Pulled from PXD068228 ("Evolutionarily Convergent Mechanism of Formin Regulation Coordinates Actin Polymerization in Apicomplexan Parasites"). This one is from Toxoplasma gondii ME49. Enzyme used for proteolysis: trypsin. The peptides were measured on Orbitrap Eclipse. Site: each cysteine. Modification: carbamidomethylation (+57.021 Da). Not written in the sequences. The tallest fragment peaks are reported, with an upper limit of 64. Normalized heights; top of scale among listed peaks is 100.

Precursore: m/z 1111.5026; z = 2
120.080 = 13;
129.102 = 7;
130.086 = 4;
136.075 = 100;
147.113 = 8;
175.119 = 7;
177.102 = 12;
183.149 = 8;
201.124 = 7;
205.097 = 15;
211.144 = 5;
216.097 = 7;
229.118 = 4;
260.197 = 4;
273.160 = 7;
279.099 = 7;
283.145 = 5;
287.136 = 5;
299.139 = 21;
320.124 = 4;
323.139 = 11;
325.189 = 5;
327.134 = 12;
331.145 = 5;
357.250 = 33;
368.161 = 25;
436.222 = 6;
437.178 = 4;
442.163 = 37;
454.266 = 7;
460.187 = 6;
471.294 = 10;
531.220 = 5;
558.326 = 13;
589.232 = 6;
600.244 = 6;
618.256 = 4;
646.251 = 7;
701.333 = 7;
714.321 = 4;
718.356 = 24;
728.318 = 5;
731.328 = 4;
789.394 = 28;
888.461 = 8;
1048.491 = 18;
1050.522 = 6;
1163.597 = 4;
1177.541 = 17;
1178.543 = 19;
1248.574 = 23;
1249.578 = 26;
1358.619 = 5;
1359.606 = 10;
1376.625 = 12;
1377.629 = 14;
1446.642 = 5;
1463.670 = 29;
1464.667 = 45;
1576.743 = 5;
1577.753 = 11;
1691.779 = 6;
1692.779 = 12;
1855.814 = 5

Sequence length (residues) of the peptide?
Number of residues: 19.

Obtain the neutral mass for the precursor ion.
2220.991 Da. Working: subtract the proton mass 1.00728 from the m/z, then multiply by 2.

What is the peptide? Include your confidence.
GFYYDISQAECVACSNPLK 99%

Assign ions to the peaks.
  120.080 Imm-F
  129.102 y(1)-18
  130.086 y(1)-17
  136.075 Imm-Y
  147.113 y(1)
  177.102 a(2)
  183.149 int(PL-28)
  201.124 int(IS)
  205.097 b(2)
  211.144 int(PL)
  216.097 int(SQ)
  229.118 int(DI)
  260.197 y(2)
  279.099 int(YD)
  287.136 int(SQA)
  299.139 int(YY-28)
  325.189 int(NPL)
  327.134 int(YY)
  331.145 int(CVA)
  357.250 y(3)
  368.161 b(3)
  442.163 int(YYD)
  454.266 y(4)-17
  460.187 int(AECV)
  471.294 y(4)
  531.220 b(4)
  558.326 y(5)
  589.232 int(FYYD)
  618.256 a(5)
  646.251 b(5)
  701.333 y(6)-17
  718.356 y(6)
  789.394 y(7)
  888.461 y(8)
  1048.491 y(9)
  1177.541 y(10)
  1178.543 y(10) isotope
  1248.574 y(11)
  1249.578 y(11) isotope
  1358.619 y(12)-18
  1359.606 y(12)-17
  1376.625 y(12)
  1377.629 y(12) isotope
  1446.642 y(13)-17
  1463.670 y(13)
  1464.667 y(13) isotope
  1576.743 y(14)
  1691.779 y(15)

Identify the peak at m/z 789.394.
The peak at m/z 789.394 is y(7): the last 7 residues (ACSNPLK), charge 1+.

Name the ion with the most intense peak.
m/z 136.075 is due to Imm-Y, that is, the immonium ion of tyrosine.